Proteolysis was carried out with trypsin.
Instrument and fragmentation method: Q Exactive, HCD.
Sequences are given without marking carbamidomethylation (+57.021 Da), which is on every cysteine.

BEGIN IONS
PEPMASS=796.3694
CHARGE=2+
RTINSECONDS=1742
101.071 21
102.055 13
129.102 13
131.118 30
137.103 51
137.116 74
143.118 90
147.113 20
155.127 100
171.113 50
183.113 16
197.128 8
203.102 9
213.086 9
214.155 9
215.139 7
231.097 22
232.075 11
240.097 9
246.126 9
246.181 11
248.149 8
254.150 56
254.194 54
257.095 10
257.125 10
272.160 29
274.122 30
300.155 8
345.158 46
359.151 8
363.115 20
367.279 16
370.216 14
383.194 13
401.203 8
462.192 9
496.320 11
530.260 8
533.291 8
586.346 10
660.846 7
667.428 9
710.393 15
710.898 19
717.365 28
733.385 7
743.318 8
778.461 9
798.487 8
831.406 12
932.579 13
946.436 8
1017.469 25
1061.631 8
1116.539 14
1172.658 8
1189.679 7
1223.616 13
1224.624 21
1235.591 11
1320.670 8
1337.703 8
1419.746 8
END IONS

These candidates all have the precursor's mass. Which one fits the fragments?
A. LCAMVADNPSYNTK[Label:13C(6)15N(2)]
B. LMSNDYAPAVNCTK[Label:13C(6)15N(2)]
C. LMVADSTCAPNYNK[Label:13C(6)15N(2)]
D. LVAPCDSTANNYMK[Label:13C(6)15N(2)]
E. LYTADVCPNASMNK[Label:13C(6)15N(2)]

A, which is LCAMVADNPSYNTK[Label:13C(6)15N(2)]. The number of matched b and y ions is 9 for A, 1 for B, 2 for C, 1 for D and 1 for E.

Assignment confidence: very strong, 99%
Explained peaks:
ion	m/z
y(1)-H2O	137.116
y(1)	155.127
a(2)	246.126
b(2)	274.122
b(3)	345.158
int CAM	363.115
y(3)	370.216
y(6)	717.365
b(7)-H2O	743.318
y(7)	831.406
y(8)	946.436
y(9)	1017.469
y(10)	1116.539